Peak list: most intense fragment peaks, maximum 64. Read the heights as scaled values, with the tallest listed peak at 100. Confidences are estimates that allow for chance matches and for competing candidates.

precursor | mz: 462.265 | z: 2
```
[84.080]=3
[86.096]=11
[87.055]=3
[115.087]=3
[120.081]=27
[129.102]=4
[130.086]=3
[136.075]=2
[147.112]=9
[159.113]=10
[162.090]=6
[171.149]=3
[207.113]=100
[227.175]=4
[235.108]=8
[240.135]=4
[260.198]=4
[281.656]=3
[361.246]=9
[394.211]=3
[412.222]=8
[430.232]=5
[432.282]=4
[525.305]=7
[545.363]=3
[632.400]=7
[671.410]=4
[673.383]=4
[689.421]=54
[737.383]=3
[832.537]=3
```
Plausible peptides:
- SFGSLATIK [99%]
Formula: C42H70N10O13
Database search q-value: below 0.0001
Source protein: RNA recognition motif-containing protein (TGME49_218600, S8G8S2)
Position in protein: 178-186
Taxon: Toxoplasma gondii
Stretches of unproven order: S1-F2
Annotation: immonium K-NH3 at 84.080, immonium L/I at 86.096, immonium F at 120.081, y1-H2O at 129.102, y1-NH3 at 130.086, y1 at 147.112, a2 at 207.113, b2 at 235.108, y2 at 260.198, y3 at 361.246, y4 at 432.282, y5 at 545.363, y6 at 632.400, y7-H2O at 671.410, y7 at 689.421

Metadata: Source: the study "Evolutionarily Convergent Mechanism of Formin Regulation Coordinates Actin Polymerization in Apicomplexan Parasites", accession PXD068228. The sample under study is from Toxoplasma gondii ME49. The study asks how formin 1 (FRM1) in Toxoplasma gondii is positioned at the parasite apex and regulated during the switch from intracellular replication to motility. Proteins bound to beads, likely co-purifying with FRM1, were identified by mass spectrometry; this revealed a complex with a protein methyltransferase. Recorded for this sample: strain: ME49; extract: in-gel tryptic digest. Protease used: trypsin. MS instrument: Orbitrap Eclipse.